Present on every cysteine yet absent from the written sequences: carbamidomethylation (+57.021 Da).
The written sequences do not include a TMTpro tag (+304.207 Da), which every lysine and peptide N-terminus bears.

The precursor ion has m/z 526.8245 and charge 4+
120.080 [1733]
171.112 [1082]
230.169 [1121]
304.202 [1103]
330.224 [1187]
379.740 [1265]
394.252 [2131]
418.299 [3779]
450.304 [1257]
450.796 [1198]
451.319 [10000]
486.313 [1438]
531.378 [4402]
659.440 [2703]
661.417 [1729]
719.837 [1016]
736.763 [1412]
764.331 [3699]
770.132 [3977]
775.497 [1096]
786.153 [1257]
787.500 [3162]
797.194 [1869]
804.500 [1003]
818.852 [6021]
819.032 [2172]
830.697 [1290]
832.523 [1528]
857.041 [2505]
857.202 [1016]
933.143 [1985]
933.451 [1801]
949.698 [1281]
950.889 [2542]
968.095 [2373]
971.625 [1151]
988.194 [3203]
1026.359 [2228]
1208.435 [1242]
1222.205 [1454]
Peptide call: ILQQLAVAMGPNIK, 99%
Modifications: only the fixed ones | Molecular formula: C83[13C]14H168N20[15N]4O24S | Intensity explained: 35% | Bond coverage: 8 of 13 | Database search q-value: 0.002 | From protein: Cytoskeleton-associated protein 5 (CKAP5, Q14008) | Protein positions: 923-936 | Organism: Homo sapiens | Stretches of unproven order: L5-A6, V7-M9, P11-I13
Fragment annotation: 379.740: y4-NH3++, 418.299: b1, 451.319: y1, 531.378: b2, 659.440: b3, 661.417: y3-NH3, 775.497: y4, 787.500: b4, 832.523: y5, 971.625: b6

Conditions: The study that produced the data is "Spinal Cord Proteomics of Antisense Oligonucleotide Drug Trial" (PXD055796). Material from Homo sapiens was analysed. Sample conditions: run type: fraction series; material: spinal cord tissue; extract: high-pH reversed-phase peptide fraction; fraction: 60. Peptides were generated by digestion with trypsin. Setup: Orbitrap Astral, HCD.